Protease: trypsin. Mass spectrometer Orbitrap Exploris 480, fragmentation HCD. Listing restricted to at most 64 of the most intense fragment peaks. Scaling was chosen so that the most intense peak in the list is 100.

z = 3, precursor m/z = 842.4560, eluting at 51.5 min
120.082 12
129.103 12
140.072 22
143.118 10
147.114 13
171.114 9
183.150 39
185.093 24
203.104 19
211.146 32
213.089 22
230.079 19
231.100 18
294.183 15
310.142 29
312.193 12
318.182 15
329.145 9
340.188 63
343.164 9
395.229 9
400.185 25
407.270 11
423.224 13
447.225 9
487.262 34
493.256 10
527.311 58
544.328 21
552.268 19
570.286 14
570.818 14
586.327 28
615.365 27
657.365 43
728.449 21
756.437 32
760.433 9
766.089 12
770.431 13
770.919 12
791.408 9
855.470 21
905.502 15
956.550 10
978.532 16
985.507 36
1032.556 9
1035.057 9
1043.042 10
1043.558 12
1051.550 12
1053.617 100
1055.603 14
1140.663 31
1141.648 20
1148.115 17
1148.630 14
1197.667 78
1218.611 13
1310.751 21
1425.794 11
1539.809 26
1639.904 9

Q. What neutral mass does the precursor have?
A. In daltons, 2524.346, from (m/z − 1.00728) × 3.

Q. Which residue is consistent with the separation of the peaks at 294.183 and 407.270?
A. The spacing comes out at 113.087. That corresponds to leucine or isoleucine (L/I), residue mass 113.084.

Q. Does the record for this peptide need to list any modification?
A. None to report.

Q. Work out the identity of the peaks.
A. y1+ = 147.114, y2+ = 294.183, y3+ = 407.270, y4+ = 544.328, y5+ = 615.365, y6+ = 728.449, y8+ = 956.550, y9+ = 1053.617, y9++ = 527.311, y10+ = 1140.663, y10++ = 570.818, y11+ = 1197.667, y12+ = 1310.751, y13+ = 1425.794, y14+ = 1539.809, y14++ = 770.431, y16++ = 855.470, y18++ = 978.532, y19++ = 1043.042, y21++ = 1148.115, b2+ = 231.100, b5+ = 570.286, y1-H2O+ = 129.103, b2-H2O+ = 213.089, b3-H2O+ = 310.142, b4-H2O+ = 423.224, b5-H2O+ = 552.268, b20-NH3++ = 1051.550, a2+ = 203.104, int VA-CO = 143.118, int VA = 171.114, int PL-CO = 183.150, int SP = 185.093, int PL = 211.146, int ND = 230.079, int TPL = 312.193, int FVA = 318.182, int VND = 329.145, int PLE = 340.188, int NDL = 343.164, int AVND = 400.185, int EFVA = 447.225, int PLEFV = 586.327, int PLEFVA = 657.365, F immonium = 120.082

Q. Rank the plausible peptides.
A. ETPLEFVAVNDLGSPDLLAHLFK [very high]

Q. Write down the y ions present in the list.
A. y1, y2, y3, y4, y5, y6, y8, y9, y10, y11, y12, y13, y14, y16, y18, y19 and y21.

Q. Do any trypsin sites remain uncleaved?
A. It has none.

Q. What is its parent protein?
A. Glyceraldehyde-3-phosphate dehydrogenase (DEACI_2591, A0A8S0X5T8), residues 25 to 47.

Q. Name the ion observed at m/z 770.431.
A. Ion: y14++. m/z: 770.431. Corresponds to the last 14 residues (NDLGSPDLLAHLFK), charge 2+.